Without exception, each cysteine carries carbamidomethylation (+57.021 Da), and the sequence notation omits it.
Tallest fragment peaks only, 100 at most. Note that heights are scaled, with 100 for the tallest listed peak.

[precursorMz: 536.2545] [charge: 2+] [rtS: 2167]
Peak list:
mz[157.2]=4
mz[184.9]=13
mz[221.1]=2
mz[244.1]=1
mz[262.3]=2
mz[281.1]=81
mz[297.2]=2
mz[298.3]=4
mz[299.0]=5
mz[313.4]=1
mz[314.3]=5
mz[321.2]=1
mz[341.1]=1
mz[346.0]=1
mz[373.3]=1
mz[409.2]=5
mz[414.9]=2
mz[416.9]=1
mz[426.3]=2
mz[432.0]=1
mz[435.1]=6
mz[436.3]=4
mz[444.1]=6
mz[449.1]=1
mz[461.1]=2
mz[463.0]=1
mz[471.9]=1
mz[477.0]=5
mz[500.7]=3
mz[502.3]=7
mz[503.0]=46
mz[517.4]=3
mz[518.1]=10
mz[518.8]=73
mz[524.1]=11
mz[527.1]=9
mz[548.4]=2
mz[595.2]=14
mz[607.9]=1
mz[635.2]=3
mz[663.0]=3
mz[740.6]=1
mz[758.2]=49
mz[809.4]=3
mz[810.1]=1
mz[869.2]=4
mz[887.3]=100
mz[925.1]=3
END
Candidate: ALEYADFDK
Posterior probability: 99%
Competing matches: -
Modifications: none
Precursor mass error: +2.2 ppm
Intensity explained: 48%
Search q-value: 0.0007
Residues the ladder does not order: F7-K9
Interpreted peaks:
157.2,a2
184.9,b2
298.3,y5²⁺
314.3,b3
409.2,y3
435.1,y7-H2O²⁺
444.1,y7²⁺
477.0,b4
500.7,y8²⁺
524.1,y4
527.1,prec-H2O²⁺
595.2,y5
635.2,a6
758.2,y6
869.2,y7-H2O
887.3,y7

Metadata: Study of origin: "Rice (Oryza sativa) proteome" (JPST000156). The material is from Oryza sativa. enzyme=trypsin. How were the spectra acquired? On LTQ Orbitrap, using CID. The fragment scans are low resolution (about ±0.5 m/z).